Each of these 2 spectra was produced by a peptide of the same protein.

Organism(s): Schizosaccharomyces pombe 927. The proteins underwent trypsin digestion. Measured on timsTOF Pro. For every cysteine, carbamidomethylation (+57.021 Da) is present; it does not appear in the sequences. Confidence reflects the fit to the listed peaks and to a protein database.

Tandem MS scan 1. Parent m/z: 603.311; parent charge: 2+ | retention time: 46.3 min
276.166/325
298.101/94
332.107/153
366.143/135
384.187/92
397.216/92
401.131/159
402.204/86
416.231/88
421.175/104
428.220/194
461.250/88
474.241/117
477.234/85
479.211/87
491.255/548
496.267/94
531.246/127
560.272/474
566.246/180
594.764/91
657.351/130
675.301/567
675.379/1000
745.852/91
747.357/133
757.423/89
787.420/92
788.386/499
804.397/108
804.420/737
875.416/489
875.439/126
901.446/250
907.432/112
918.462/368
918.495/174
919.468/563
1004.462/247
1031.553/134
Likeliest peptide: SSLNEALSQTR, high, 99%
Assignments:
276.17 y2
384.19 b4-18
402.20 b4
491.26 y4
531.25 b5
675.38 y6
804.42 y7
901.45 y8-17
918.46 y8
1031.55 y9
Probably co-isolated: SDESLDYSYK/2 at m/z 603.76, with b3 332.11, y4 560.27, y5 675.30, y6 788.39, y7 875.42, y8 1004.46

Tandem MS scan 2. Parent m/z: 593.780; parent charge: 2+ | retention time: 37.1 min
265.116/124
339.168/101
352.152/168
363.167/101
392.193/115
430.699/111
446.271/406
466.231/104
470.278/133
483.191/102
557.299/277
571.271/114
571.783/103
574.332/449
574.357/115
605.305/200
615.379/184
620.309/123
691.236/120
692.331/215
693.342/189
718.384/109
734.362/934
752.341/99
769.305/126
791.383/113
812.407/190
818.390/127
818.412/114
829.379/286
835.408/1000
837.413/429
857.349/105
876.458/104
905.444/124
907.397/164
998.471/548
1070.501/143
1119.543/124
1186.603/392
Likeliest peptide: TSYTCQGLTR, high, 99%
Assignments:
265.12 int(YT)
352.15 b3
446.27 y4
557.30 y5-17
574.33 y5
734.36 y6
818.39 y7-17
835.41 y7
998.47 y8

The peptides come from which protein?
Ubiquitin carboxyl-terminal hydrolase 11 (ubp11, Q9UUD6).

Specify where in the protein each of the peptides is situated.
TSYTCQGLTR (258-267), SSLNEALSQTR (324-334).

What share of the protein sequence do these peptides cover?
Coverage by residue: 21 of 350 (6%).